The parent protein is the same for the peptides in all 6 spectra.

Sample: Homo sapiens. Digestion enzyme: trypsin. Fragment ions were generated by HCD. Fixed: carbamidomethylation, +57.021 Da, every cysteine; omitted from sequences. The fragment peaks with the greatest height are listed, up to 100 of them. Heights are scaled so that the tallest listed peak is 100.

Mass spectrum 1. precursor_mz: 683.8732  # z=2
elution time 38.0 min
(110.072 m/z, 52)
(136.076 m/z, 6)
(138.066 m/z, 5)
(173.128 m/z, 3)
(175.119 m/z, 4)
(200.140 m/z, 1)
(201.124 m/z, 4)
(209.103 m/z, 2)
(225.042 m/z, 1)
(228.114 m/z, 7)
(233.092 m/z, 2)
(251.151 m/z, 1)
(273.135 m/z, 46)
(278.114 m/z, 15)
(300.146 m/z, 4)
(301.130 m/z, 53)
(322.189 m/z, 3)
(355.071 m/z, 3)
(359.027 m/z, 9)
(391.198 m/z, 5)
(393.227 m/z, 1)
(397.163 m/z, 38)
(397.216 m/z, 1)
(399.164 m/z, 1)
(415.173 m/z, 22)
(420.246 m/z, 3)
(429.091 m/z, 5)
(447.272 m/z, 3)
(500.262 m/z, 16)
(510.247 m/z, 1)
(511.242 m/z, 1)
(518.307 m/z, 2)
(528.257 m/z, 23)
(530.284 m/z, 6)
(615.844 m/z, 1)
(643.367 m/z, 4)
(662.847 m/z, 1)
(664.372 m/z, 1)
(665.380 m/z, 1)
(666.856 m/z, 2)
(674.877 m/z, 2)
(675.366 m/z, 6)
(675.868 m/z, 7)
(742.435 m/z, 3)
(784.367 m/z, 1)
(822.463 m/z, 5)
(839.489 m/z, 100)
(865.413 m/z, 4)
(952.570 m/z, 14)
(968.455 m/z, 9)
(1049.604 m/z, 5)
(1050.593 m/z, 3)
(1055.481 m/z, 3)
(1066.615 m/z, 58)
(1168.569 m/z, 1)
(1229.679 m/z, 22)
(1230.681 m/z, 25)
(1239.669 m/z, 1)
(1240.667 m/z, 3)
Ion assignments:
m/z 839.489: y7
m/z 1066.615: y9
m/z 301.130: b2
m/z 110.072: imm. H
m/z 273.135: a2
m/z 397.163: b3-H2O
m/z 1230.681: y10 M+1
m/z 528.257: b4
m/z 415.173: b3
m/z 1229.679: y10
m/z 500.262: a4
m/z 278.114: internal-YN
m/z 952.570: y8
m/z 675.868: parent-NH3²⁺ M+1
m/z 675.366: parent-NH3²⁺
m/z 530.284: y4
m/z 136.076: imm. Y
m/z 822.463: y7-NH3
m/z 391.198: internal-YNI
m/z 175.119: y1
m/z 643.367: y5
m/z 742.435: y6
m/z 447.272: internal-PVIH
m/z 322.189: y2
m/z 420.246: y7²⁺
m/z 209.103: internal-HA
m/z 518.307: internal-PVIHA
m/z 665.380: internal-PVIHAF
m/z 510.247: b4-H2O
m/z 393.227: y3
m/z 251.151: internal-IH
Proposed sequence: HYNIPVIHAFR
Probability: 0.99
Could also be: none in contention

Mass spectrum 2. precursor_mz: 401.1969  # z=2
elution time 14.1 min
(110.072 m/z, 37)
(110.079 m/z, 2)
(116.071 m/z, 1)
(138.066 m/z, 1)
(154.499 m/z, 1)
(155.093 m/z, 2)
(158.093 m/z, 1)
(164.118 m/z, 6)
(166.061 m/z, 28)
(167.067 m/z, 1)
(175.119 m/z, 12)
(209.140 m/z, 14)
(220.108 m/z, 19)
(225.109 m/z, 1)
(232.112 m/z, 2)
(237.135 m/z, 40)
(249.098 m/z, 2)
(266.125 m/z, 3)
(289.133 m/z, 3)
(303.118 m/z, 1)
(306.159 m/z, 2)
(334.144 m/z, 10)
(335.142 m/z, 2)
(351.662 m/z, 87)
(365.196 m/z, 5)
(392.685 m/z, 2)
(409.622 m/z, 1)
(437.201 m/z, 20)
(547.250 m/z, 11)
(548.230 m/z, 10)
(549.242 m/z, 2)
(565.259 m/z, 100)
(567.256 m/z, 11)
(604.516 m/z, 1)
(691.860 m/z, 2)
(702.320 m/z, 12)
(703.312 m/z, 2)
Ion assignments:
m/z 565.259: y4
m/z 351.662: y5²⁺
m/z 237.135: b2
m/z 110.072: imm. H
m/z 437.201: y3
m/z 209.140: a2
m/z 702.320: y5
m/z 175.119: y1
m/z 547.250: y4-H2O
m/z 548.230: y4-NH3
m/z 365.196: b3
m/z 289.133: y2-NH3
m/z 266.125: internal-HQ
m/z 306.159: y2
m/z 392.685: parent-NH3²⁺
m/z 158.093: y1-NH3
Proposed sequence: VHQMMR
Probability: 0.99
Could also be: none in contention

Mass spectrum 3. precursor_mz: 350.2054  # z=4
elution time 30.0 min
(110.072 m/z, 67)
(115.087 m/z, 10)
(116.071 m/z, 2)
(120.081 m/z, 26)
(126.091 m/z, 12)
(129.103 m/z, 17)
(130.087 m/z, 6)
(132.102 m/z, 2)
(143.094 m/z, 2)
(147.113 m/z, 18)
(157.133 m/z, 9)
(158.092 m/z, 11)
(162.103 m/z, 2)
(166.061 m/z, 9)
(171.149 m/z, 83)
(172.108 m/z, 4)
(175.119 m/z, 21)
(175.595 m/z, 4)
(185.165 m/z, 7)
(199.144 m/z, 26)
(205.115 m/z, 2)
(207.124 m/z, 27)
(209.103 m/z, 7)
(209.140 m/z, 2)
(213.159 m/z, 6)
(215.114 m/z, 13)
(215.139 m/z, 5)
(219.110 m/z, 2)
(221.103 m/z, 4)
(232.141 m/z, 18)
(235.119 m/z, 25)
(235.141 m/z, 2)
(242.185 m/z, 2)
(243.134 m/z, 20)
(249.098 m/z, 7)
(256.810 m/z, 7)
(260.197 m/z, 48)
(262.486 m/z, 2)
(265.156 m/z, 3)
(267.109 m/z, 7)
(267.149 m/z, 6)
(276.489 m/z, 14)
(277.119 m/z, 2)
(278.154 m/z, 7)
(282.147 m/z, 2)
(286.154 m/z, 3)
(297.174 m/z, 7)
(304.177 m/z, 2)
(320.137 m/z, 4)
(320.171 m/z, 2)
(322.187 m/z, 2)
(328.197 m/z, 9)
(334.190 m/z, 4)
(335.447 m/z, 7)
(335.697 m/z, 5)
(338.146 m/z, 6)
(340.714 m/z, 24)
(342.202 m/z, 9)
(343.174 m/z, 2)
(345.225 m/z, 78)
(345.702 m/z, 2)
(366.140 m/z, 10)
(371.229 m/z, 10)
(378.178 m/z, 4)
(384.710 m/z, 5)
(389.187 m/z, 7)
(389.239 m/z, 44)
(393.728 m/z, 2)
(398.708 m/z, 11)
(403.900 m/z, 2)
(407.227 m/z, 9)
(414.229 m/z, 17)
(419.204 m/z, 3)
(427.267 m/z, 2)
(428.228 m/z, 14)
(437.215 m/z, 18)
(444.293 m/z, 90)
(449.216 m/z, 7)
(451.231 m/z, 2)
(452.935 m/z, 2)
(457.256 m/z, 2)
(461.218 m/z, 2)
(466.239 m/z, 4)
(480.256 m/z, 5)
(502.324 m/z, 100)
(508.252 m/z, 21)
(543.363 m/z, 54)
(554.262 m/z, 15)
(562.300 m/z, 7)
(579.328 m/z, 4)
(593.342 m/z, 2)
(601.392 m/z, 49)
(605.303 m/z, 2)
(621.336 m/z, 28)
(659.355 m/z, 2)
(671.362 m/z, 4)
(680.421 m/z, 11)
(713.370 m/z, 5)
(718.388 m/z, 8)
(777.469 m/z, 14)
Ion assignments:
m/z 444.293: y4
m/z 171.149: internal-VV-CO
m/z 345.225: y3
m/z 110.072: imm. H
m/z 543.363: y5
m/z 389.239: y7²⁺
m/z 621.336: b5
m/z 207.124: internal-PH-CO
m/z 199.144: internal-VV
m/z 235.119: internal-PH
m/z 340.714: y6²⁺
m/z 175.119: y1
m/z 508.252: b4
m/z 437.215: b3
m/z 232.141: y2
m/z 428.228: b7²⁺
m/z 777.469: y7
m/z 215.114: y2-NH3
m/z 680.421: y6
m/z 158.092: y1-NH3
m/z 328.197: y3-NH3
m/z 718.388: b6
m/z 185.165: internal-VL-CO
m/z 267.109: internal-EH
m/z 209.103: internal-HA
m/z 249.098: internal-EH-H2O
m/z 213.159: internal-VL
m/z 338.146: internal-EHA
m/z 480.256: a4
m/z 334.190: internal-PHV
m/z 320.137: internal-EHA-H2O
m/z 419.204: b3-H2O
m/z 282.147: b2-H2O
m/z 451.231: internal-EHAI
m/z 593.342: a5
m/z 322.187: internal-HAI
m/z 219.110: b3²⁺
m/z 345.702: parent-H2O⁴⁺
m/z 427.267: y4-NH3
Proposed sequence: [Acetyl]-KEHAIPHVVLGR
Probability: 0.99
Could also be: none in contention

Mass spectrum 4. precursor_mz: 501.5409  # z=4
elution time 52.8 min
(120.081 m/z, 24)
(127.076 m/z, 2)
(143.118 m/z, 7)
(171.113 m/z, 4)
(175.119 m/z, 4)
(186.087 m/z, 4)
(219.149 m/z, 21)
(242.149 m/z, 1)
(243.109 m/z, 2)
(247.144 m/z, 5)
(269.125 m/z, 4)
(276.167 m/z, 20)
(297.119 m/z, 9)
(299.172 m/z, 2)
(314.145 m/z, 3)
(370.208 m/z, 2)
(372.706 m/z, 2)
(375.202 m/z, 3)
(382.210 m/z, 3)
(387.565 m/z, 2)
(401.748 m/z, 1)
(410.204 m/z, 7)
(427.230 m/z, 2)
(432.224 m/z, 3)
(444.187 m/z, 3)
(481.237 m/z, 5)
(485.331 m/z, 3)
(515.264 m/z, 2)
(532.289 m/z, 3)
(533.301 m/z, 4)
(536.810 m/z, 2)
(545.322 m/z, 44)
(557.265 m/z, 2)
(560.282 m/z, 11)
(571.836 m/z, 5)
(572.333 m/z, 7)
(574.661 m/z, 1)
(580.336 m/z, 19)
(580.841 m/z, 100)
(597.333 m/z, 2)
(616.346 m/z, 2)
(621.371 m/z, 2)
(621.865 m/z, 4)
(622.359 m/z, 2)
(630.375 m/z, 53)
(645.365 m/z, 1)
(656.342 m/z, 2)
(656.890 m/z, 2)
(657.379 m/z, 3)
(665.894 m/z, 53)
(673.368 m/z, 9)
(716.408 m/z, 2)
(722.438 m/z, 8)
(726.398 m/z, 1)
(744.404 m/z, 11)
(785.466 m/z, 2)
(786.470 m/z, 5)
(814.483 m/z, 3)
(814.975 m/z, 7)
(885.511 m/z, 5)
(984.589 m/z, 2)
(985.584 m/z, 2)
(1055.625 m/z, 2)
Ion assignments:
m/z 580.841: y10²⁺
m/z 630.375: y11²⁺
m/z 665.894: y12²⁺
m/z 545.322: y9²⁺
m/z 120.081: imm. F
m/z 219.149: a2
m/z 276.167: y2
m/z 560.282: b6
m/z 744.404: b8
m/z 673.368: b7
m/z 722.438: y13²⁺
m/z 814.975: y16²⁺
m/z 143.118: internal-AV-CO
m/z 572.333: y10-NH3²⁺
m/z 571.836: y10-H2O²⁺
m/z 247.144: b2
m/z 786.470: y15²⁺
m/z 175.119: y1
m/z 533.301: y4
m/z 171.113: internal-AV
m/z 621.865: y11-NH3²⁺
m/z 186.087: internal-QG
m/z 657.379: y12-NH3²⁺
m/z 314.145: internal-QGGA
m/z 375.202: b3
m/z 432.224: b4
m/z 532.289: a6
m/z 656.890: y12-H2O²⁺
m/z 985.584: y8-NH3
m/z 299.172: internal-GGAL
m/z 621.371: y11-H2O²⁺
m/z 984.589: y8-H2O
m/z 536.810: y9-NH3²⁺
m/z 656.342: b7-NH3
m/z 387.565: y10³⁺
m/z 785.466: y6-NH3
m/z 243.109: internal-QGG
m/z 716.408: a8
m/z 726.398: b8-H2O
m/z 242.149: internal-GAL
m/z 401.748: y6²⁺
Proposed sequence: FVQGGALAVASSLLRKETR
Probability: 0.99
Could also be: none in contention

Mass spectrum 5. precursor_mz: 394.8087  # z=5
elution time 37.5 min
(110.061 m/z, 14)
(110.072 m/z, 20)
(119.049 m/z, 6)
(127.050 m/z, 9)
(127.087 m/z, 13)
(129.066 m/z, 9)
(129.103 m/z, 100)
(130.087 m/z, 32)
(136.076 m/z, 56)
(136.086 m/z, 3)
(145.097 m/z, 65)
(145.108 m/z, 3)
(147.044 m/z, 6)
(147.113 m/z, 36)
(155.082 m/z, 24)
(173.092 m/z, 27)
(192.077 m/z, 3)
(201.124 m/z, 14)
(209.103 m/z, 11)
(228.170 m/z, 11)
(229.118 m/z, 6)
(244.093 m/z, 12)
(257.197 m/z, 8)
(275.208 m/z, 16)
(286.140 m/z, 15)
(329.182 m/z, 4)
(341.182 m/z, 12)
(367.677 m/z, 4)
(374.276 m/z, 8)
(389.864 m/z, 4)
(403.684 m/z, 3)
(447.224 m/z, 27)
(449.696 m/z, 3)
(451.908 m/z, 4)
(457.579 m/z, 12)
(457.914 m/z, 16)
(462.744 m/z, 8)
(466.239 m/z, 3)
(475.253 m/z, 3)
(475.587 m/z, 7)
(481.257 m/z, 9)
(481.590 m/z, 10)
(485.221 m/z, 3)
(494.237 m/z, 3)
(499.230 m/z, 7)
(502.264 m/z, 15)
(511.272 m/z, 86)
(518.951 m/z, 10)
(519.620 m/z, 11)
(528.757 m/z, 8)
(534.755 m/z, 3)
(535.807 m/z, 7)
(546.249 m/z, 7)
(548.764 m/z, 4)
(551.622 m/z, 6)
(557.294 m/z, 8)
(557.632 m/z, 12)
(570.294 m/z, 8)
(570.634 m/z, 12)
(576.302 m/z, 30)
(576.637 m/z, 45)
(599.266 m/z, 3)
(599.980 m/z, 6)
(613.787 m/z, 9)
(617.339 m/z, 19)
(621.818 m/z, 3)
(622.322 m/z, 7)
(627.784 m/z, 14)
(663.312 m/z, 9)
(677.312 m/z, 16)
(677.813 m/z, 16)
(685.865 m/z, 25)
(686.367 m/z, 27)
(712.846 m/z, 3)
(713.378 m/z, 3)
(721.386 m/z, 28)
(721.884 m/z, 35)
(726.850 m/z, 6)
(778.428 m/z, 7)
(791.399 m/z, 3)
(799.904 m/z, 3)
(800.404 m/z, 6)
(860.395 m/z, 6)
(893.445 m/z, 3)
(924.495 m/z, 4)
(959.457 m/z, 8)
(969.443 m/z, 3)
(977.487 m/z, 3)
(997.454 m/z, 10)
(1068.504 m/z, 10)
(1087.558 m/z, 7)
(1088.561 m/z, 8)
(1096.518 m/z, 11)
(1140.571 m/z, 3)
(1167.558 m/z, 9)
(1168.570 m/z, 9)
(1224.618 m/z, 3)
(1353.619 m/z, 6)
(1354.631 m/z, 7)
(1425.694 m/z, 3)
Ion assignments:
m/z 129.103: y1-H2O
m/z 145.097: a2
m/z 136.076: imm. Y
m/z 576.637: y14³⁺ M+1
m/z 147.113: y1
m/z 721.884: y11²⁺ M+1
m/z 130.087: y1-NH3
m/z 576.302: y14³⁺
m/z 721.386: y11²⁺
m/z 173.092: b2
m/z 686.367: y10²⁺ M+1
m/z 685.865: y10²⁺
m/z 155.082: b2-H2O
m/z 110.072: imm. H
m/z 617.339: y9²⁺
m/z 275.208: y2
m/z 457.914: y10³⁺ M+1
m/z 286.140: internal-GDI
m/z 244.093: internal-AGD
m/z 457.579: y10³⁺
m/z 557.632: y13³⁺ M+1
m/z 481.590: y11³⁺ M+1
m/z 518.951: y12³⁺
m/z 481.257: y11³⁺
m/z 374.276: y3
m/z 257.197: y2-H2O
m/z 557.294: y13³⁺
m/z 535.807: y8²⁺
m/z 599.980: y15³⁺
Proposed sequence: ATAGDIAHYYRDYVVKK
Probability: 0.99
Could also be: none in contention

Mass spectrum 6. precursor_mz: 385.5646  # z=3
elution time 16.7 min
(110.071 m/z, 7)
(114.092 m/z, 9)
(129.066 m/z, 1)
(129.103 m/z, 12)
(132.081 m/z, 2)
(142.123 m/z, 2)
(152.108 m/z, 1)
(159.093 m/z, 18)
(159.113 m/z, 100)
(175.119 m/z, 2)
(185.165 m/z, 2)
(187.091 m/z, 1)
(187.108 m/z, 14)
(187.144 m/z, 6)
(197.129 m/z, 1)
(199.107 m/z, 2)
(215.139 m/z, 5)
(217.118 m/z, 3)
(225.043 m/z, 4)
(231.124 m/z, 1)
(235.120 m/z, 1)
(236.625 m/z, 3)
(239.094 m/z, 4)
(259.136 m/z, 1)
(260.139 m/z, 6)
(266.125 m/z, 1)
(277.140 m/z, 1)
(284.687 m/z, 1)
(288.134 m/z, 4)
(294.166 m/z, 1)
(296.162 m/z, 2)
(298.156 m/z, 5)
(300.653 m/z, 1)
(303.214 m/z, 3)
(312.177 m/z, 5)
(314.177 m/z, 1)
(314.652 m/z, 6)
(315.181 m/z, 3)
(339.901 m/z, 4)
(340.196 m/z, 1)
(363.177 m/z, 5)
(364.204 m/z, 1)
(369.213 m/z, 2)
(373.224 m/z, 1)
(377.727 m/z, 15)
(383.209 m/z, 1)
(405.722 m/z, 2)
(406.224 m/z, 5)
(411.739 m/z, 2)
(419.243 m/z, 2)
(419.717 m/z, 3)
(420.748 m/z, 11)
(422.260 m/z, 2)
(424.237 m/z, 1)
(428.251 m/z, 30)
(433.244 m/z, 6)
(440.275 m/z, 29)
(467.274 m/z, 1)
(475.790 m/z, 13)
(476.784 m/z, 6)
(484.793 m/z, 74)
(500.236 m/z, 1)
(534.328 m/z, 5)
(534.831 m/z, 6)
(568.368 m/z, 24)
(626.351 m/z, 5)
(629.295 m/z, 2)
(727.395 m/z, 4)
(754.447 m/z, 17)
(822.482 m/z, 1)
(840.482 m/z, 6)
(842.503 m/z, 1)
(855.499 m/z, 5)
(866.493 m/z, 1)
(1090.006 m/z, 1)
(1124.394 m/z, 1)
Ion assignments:
m/z 159.113: a2
m/z 484.793: y7²⁺
m/z 428.251: y6²⁺
m/z 440.275: y3
m/z 568.368: y4
m/z 159.093: imm. W
m/z 754.447: y5
m/z 377.727: y5²⁺
m/z 187.108: b2
m/z 475.790: y7-H2O²⁺
m/z 129.103: y1-H2O
m/z 110.071: imm. H
m/z 534.831: y8²⁺ M+1
m/z 260.139: internal-TW-CO
m/z 187.144: internal-LT-CO
m/z 855.499: y6
m/z 534.328: y8²⁺
m/z 215.139: internal-LT
m/z 288.134: internal-TW
m/z 303.214: y2
m/z 315.181: internal-WK
m/z 419.243: y6-H2O²⁺
m/z 369.213: y5-NH3²⁺
m/z 422.260: y3-H2O
m/z 294.166: internal-HR
m/z 197.129: internal-LT-H2O
m/z 284.687: y4²⁺
Proposed sequence: SVLTWKHRK
Probability: 0.99
Could also be: none in contention

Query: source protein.
Oxidative stress-induced growth inhibitor 1 (OSGIN1, Q9UJX0).

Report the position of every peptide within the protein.
SVLTWKHRK (105-113), KEHAIPHVVLGR (113-124), ATAGDIAHYYRDYVVKK (170-186), HYNIPVIHAFR (306-316), VHQMMR (340-345), FVQGGALAVASSLLRKETR (456-474).

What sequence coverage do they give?
They account for 73 of the protein's 477 residues (15%).